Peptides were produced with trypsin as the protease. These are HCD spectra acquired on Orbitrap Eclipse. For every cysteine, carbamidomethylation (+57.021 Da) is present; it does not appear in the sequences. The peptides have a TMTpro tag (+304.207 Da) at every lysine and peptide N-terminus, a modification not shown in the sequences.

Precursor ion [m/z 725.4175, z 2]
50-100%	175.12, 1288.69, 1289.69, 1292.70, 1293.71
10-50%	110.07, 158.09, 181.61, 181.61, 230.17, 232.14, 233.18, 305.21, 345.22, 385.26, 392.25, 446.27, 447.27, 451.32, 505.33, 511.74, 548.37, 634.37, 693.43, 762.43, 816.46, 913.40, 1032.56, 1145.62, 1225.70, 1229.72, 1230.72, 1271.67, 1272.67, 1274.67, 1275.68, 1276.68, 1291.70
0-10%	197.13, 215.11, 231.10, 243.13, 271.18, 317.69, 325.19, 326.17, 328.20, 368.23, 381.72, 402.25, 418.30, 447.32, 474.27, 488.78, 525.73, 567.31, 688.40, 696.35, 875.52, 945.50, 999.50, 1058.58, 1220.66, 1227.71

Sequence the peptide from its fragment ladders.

Precursor m/z 725.4175, charge 2+, neutral mass 1448.820 Da.

y ions: C-terminus first, starting mass water plus a proton (19.018):
y1 175.12: +156.10 = R
y2 232.14: +57.02 = G
y3 345.22: +113.08 = L/I
y4 474.27: +129.05 = E
y6 688.40: +214.13 = possibly L/I + T
y7 816.46: +128.06 = Q
y8 945.50: +129.04 = E
y9 1058.58: +113.08 = L/I
Spacing between the final y ion and MH+: 391.25 = S with the terminal +304.21

b fragments, read from the N-terminus, starting with one proton (1.007):
b1 392.25: +391.24 = S with the terminal +304.21
b2 505.33: +113.08 = L/I
b3 634.37: +129.04 = E
b4 762.43: +128.06 = Q
b5 875.52: +113.09 = L/I

From b 875.52, y 474.27 and the neutral mass: 101.05 = T

Record: peptide SLEQLTELGR, matched; mass 1448.816 Da, calculated. Caveat: nothing in these steps tells L from I.

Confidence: 99%
Explained peaks: y1 (175.12), y2 (232.14), y3 (345.22), y4 (474.27), y6 (688.40), y7 (816.46), y8 (945.50), y9 (1058.58), b1 (392.25), b2 (505.33), b3 (634.37), b4 (762.43), b5 (875.52), y1-17 (158.09), y2-17 (215.11), y3-17 (328.20), cleaved tag (305.21)